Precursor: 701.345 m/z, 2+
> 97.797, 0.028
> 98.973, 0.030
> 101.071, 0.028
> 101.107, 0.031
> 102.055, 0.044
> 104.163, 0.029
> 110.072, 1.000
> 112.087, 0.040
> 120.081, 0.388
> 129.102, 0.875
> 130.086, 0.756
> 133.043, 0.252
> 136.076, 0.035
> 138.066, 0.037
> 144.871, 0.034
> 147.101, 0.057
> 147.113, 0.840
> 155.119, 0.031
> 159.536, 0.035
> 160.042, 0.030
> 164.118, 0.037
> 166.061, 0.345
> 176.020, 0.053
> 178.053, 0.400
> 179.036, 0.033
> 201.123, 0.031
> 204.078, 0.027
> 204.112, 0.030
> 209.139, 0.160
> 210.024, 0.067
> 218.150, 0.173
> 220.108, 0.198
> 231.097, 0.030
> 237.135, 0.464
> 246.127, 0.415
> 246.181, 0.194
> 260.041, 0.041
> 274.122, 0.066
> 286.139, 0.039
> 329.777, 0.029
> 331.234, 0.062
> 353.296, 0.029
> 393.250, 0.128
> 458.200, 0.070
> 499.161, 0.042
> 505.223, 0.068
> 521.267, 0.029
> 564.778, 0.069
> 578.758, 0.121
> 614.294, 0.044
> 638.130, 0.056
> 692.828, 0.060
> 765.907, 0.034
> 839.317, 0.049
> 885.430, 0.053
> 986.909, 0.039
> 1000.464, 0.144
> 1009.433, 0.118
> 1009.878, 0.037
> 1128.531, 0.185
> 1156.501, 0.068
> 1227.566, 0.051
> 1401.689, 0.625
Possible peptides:
#1 C(+57.02)LKDGAGDVAFVK with a sodium ion in place of a proton (+21.982 Da); the site is not settled - very likely, 90%
Protein's organism: Homo sapiens; Neutral mass: 1400.675 Da
Identified fragments: 101.107 [imm. K]; 120.081 [imm. F]; 129.102 [y1-H2O]; 130.086 [y1-NH3]; 133.043 [a1]; 147.113 [y1]; 246.127 [a2]; 246.181 [y2]; 274.122 [b2]; 393.250 [y3]; 505.223 [b10++]; 564.778 [y11++]; 578.758 [b11++]; 692.828 [prec-NH3++]; 839.317 [b8]; 885.430 [y9]; 1000.464 [y10]; 1009.433 [b10]; 1156.501 [b11]

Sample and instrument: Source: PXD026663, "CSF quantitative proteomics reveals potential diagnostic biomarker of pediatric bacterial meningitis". Source species: Homo sapiens. Conditions of this sample: material: cerebrospinal fluid. enzyme=trypsin. Which instrument? Q Exactive. Fragments with a clear isotope pattern were recalculated as singly charged ions.